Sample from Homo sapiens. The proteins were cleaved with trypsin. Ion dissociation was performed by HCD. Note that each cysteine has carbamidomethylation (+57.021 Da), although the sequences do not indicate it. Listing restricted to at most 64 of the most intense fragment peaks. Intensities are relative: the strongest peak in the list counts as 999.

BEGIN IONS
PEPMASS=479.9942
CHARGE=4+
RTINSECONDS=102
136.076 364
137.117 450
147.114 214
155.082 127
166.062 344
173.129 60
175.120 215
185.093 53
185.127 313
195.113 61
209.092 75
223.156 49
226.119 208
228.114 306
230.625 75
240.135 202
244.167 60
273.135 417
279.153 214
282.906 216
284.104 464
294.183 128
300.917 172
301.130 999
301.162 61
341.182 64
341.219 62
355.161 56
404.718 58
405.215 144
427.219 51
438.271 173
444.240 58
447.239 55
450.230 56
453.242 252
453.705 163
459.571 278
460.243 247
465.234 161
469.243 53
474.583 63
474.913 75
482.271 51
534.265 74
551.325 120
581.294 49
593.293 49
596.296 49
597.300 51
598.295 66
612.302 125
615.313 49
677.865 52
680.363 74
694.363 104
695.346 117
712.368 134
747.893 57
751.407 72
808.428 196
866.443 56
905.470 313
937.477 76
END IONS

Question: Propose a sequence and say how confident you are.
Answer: YHPDKNKEPGAEEKFK
Assignment confidence: 99%

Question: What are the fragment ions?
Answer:
  301.130 b2+
  273.135 a2+
  136.076 immonium Y
  905.470 y8+
  453.242 y8++
  147.114 y1+
  226.119 internal PGA
  808.428 y7+
  405.215 internal EKF
  712.368 internal PDKNKE
  294.183 y2+
  612.302 internal PGAEEK
  551.325 y4+
  694.363 y12-NH3++
  680.363 y5+
  751.407 y6+
  341.182 internal PDK
  444.240 y8-H2O++
  404.718 y7++
  355.161 internal EPGA
  469.243 internal NKEP

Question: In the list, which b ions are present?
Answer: b2.